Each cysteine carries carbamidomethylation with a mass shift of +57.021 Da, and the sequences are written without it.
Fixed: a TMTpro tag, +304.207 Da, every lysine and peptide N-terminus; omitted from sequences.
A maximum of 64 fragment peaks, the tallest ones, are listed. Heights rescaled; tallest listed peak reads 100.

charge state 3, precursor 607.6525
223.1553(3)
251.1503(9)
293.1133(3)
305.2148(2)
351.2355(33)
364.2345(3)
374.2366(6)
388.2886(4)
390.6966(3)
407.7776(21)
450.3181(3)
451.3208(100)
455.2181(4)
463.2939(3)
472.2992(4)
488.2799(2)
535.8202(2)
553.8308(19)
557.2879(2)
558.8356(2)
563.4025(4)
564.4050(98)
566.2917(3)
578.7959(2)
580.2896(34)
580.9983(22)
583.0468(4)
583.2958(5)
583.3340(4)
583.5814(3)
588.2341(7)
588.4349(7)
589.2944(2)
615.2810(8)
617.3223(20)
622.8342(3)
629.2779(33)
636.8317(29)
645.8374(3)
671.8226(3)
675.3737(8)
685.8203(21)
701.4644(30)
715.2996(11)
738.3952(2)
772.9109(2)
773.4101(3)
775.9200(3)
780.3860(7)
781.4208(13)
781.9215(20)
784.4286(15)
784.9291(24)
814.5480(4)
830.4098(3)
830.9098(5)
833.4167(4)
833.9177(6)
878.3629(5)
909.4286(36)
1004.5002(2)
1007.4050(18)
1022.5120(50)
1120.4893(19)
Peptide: S(ph)NEYELHLK
Reliability: 99%
PTMs: phosphorylation on S1
Molecular formula: C66[13C]14H128N15[15N]4O26P
Matched intensity: 75%
Cleavages seen: 7 of 8
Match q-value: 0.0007
From protein: DUF4211 domain-containing protein (PF3D7_1357400, A0A5K1K8N6)
Organism: Plasmodium falciparum
Order not fixed by the main ion series: N2-E3
Fragment annotation: 223.1553 = int. LH-CO, 251.1503 = int. LH, 293.1133 = int. EY, 305.2148 = cleaved tag, 351.2355 = y3^2+, 364.2345 = int. LHL, 407.7776 = y4^2+, 451.3208 = y1, 463.2939 = y5-H2O^2+, 472.2992 = y5^2+, 488.2799 = b2-H3PO4, 553.8308 = y6^2+, 564.4050 = y2, 580.2896 = b7-H3PO4^2+, 617.3223 = b3-H3PO4, 629.2779 = b7^2+, 636.8317 = b8-H3PO4^2+, 675.3737 = y8^2+, 685.8203 = b8^2+, 701.4644 = y3, 715.2996 = b3, 780.3860 = b4-H3PO4, 814.5480 = y4, 878.3629 = b4, 909.4286 = b5-H3PO4, 1007.4050 = b5, 1022.5120 = b6-H3PO4, 1120.4893 = b6

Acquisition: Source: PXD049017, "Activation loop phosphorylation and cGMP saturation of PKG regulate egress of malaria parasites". The sample originates from Plasmodium falciparum 3D7. Conditions of this sample: strain: 3D7; material: schizonts; treatment: compound 2 for 2 h then washout for 15 min; extract: phosphopeptides (SMOAC TiO2 and Fe-NTA), high pH reversed-phase fraction; tmt mix: PKG-GFP control, pkg T695A and pkg T695E lines (rapamycin treated), 3 biological x 2 technical replicates; fraction: 4. Proteins were subjected to digestion with trypsin. Run on Orbitrap Eclipse, fragmented with CID.